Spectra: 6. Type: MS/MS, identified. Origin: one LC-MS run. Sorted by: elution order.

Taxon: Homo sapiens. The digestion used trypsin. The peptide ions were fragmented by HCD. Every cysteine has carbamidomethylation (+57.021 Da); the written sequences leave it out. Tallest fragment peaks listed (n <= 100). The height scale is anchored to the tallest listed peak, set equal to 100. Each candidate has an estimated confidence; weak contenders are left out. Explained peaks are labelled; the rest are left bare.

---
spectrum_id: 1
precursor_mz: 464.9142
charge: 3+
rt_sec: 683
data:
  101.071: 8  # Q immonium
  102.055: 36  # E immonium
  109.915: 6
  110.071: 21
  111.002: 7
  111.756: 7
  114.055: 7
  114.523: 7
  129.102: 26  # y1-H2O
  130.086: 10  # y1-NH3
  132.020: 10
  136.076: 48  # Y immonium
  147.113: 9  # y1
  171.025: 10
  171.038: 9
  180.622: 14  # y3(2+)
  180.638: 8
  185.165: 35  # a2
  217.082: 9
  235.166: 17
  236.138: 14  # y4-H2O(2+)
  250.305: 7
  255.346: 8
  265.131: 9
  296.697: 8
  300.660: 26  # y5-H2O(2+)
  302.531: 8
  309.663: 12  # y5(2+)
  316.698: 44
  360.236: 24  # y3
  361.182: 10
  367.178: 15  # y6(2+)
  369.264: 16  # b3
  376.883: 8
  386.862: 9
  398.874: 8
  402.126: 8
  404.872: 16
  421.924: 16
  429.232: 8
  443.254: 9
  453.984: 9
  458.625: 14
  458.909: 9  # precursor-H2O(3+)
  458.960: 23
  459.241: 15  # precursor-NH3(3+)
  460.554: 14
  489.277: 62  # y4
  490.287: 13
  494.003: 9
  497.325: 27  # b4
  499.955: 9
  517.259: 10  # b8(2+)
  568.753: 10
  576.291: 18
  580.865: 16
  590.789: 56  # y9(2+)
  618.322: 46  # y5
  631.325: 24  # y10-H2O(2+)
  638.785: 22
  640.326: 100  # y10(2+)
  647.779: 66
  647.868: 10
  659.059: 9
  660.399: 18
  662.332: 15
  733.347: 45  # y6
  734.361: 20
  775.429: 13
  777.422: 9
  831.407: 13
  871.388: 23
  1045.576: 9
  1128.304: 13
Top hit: LVRQYN[+0.9840]EEGRK
Match probability: 99%

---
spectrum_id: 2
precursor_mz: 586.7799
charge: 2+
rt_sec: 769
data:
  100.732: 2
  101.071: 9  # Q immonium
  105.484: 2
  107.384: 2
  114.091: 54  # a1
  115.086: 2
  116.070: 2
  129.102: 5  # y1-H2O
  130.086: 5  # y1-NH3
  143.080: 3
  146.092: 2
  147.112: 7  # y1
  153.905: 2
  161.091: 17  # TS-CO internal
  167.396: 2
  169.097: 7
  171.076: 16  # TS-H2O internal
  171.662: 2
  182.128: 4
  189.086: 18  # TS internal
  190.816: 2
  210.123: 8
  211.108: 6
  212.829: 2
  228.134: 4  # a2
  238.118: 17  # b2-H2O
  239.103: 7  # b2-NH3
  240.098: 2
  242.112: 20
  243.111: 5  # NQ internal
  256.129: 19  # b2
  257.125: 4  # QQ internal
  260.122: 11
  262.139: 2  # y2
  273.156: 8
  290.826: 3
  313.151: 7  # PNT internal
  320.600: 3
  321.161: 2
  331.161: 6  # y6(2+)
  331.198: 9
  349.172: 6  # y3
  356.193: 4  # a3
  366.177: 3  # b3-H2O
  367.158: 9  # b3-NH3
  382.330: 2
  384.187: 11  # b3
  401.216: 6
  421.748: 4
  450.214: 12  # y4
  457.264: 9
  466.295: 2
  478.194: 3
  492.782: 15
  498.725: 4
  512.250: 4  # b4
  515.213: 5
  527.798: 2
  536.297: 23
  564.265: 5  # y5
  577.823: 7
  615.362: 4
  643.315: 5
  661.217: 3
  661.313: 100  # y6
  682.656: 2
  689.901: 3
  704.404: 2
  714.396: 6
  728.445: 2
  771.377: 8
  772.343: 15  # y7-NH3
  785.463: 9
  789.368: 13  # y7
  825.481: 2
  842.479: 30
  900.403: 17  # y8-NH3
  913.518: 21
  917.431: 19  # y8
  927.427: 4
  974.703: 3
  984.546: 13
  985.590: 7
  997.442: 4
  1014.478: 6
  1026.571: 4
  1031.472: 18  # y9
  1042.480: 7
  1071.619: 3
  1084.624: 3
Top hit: [+42.0106]-VNQQPNTSDK
Match probability: 99%

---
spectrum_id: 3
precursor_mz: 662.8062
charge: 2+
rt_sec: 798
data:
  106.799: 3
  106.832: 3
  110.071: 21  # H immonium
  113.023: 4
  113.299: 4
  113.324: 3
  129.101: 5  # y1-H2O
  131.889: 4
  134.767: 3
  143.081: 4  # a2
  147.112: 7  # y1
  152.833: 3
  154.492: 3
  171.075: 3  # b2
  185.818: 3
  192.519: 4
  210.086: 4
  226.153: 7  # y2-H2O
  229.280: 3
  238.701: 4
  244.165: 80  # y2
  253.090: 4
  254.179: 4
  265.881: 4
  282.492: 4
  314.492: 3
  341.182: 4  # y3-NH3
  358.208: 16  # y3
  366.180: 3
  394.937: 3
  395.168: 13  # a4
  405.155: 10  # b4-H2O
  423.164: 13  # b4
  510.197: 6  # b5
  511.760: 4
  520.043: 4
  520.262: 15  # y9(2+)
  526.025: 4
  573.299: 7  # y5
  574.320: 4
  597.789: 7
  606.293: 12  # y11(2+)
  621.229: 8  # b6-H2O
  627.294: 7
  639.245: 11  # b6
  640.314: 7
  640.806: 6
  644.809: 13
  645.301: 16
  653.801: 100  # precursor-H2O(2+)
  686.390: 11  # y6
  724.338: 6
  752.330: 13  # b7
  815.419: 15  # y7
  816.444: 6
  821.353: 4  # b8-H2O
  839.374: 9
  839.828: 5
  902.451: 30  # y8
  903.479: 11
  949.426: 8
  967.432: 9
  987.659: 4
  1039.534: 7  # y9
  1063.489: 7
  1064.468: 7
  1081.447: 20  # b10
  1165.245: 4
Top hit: [+42.0106]-AGDHSELSQNPK
Match probability: 99%

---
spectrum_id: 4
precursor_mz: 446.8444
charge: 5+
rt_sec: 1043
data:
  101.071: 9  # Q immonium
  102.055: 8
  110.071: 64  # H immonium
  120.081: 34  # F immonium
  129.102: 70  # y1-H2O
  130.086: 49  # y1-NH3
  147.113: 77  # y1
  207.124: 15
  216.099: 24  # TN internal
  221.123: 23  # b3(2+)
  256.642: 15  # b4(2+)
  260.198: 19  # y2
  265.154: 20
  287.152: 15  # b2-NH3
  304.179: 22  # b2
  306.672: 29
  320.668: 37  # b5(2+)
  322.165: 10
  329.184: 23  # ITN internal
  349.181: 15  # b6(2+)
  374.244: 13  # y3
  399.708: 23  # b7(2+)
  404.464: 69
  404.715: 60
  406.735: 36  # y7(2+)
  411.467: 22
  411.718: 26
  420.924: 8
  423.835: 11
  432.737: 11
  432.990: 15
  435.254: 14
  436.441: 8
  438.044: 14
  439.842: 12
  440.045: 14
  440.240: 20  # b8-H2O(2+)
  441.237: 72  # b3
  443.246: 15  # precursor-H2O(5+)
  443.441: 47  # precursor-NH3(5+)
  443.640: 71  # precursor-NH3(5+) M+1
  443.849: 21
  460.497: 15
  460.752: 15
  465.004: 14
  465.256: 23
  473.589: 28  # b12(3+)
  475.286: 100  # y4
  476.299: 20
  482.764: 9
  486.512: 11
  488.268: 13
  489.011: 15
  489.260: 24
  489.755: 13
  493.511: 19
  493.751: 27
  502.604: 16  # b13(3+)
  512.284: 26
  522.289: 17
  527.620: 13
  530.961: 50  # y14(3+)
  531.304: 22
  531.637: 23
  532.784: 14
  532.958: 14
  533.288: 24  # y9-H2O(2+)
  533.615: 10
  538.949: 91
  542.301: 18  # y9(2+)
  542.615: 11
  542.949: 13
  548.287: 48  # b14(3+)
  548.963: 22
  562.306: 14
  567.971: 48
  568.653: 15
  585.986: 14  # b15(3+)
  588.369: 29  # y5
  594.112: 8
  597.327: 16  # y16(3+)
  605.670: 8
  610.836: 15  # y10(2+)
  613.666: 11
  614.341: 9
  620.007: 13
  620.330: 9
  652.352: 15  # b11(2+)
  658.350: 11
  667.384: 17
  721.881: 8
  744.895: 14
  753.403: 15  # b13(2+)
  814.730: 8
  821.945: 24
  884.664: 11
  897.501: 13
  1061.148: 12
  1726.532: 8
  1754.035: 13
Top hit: FRHAQGTVLHRDSHITNLK
Match probability: 99%

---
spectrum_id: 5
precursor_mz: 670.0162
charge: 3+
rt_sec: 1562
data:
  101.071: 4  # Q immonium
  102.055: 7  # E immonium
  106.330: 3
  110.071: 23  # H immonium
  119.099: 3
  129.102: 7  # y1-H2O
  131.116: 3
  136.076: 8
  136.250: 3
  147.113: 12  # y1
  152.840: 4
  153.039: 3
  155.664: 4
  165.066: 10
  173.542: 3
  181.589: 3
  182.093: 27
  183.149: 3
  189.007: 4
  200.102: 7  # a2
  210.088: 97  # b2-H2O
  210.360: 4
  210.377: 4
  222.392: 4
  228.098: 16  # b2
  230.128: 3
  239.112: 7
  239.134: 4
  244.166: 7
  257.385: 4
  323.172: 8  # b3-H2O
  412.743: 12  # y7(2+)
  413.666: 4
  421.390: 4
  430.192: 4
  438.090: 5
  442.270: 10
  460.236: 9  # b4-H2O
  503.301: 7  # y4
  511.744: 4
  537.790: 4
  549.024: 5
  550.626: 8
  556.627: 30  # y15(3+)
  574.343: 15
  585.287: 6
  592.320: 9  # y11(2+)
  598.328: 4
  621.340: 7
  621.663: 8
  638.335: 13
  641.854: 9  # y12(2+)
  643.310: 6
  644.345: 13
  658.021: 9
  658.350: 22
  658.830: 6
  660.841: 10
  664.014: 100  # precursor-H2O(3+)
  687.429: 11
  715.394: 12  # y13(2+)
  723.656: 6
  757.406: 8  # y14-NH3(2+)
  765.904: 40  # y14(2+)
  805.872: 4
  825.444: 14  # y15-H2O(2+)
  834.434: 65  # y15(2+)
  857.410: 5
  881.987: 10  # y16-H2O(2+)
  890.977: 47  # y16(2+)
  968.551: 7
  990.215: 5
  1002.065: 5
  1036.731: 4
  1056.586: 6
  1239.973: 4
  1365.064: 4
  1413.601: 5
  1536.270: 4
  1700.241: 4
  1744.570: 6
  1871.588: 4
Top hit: [+42.0106]-NAIHTFVQSGSHLAAREK
Match probability: 99%

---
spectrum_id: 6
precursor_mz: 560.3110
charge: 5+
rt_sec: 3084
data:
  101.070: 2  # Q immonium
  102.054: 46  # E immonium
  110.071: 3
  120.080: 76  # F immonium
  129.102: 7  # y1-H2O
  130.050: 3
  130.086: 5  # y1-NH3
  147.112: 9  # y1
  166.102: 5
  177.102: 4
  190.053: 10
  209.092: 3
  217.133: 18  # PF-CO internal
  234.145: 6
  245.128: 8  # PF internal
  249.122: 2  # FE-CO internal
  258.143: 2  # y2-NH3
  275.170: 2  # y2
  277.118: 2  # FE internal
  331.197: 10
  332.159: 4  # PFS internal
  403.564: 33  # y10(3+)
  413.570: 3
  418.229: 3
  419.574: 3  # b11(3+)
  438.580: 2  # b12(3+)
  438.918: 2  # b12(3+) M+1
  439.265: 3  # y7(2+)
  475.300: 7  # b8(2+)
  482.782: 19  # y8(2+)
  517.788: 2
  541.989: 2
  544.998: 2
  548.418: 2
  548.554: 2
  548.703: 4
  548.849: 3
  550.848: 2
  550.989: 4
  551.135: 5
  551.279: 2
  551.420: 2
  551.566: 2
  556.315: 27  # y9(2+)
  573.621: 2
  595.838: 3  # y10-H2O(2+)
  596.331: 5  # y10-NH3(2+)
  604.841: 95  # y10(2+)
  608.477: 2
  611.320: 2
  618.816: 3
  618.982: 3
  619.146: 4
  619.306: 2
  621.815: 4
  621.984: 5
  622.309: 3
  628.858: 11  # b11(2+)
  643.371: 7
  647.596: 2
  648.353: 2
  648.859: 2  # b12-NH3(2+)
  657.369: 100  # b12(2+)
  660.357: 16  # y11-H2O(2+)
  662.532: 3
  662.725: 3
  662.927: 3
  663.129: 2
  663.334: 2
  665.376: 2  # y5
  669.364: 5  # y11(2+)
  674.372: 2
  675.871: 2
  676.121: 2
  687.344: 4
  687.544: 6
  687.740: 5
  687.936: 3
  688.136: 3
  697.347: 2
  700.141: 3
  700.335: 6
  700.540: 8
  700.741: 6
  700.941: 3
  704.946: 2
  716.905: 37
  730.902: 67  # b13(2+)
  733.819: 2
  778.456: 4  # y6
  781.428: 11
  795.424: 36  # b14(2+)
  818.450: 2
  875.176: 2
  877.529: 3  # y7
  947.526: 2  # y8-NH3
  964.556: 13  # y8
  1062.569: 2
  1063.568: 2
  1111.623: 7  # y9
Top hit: PLVRLRVDYSGGFEPFSVLRFSQK
Match probability: 99%